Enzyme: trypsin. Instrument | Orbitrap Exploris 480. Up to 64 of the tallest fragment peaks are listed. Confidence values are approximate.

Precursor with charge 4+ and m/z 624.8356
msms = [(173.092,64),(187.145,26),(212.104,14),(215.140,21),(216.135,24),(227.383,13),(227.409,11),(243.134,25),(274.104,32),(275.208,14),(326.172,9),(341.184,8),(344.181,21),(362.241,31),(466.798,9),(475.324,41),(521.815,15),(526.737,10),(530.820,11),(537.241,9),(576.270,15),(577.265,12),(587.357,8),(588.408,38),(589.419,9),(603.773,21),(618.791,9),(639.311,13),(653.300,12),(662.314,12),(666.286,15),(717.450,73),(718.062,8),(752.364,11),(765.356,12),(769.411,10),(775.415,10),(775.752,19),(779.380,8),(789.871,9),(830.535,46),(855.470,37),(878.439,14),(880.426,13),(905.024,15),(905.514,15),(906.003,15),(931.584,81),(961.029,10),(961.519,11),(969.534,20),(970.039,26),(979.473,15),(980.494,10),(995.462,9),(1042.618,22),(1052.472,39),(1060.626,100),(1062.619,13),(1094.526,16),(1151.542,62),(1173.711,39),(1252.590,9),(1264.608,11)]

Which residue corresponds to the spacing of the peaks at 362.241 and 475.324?
Measured gap 113.083 versus residue mass 113.084: a match to leucine or isoleucine (L/I).

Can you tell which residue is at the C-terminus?
Residue: lysine (K).

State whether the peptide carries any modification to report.
No, none to report.

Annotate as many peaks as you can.
173.092: b2
187.145: TI-CO internal
212.104: b3-H2O
215.140: TI internal
216.135: SK internal
243.134: IE internal
274.104: TGD internal
275.208: y2
326.172: TIE-H2O internal
344.181: TIE internal
362.241: y3
475.324: y4
521.815: y9-H2O²⁺
530.820: y9²⁺
587.357: y10²⁺
588.408: y5
603.773: b12-H2O²⁺
662.314: b13²⁺
717.450: y6
718.062: y19³⁺
775.415: y21³⁺
775.752: y21³⁺+i
830.535: y7
855.470: y15²⁺
931.584: y8
969.534: y17²⁺
970.039: y17²⁺+i
1042.618: y9-H2O
1060.626: y9
1173.711: y10

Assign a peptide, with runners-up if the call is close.
ATGDTIEVHADNVLETLEILSKK
ID confidence: confident, 99%
Other possibilities: -

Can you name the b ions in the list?
b2 and b13.

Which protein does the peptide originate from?
Proline--tRNA ligase (proS, Q04MI4), residues 595 to 617.

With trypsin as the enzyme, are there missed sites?
missed=1; after K22.

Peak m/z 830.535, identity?
Peak at m/z 830.535, assigned y7: the last 7 residues (LEILSKK), charge 1+.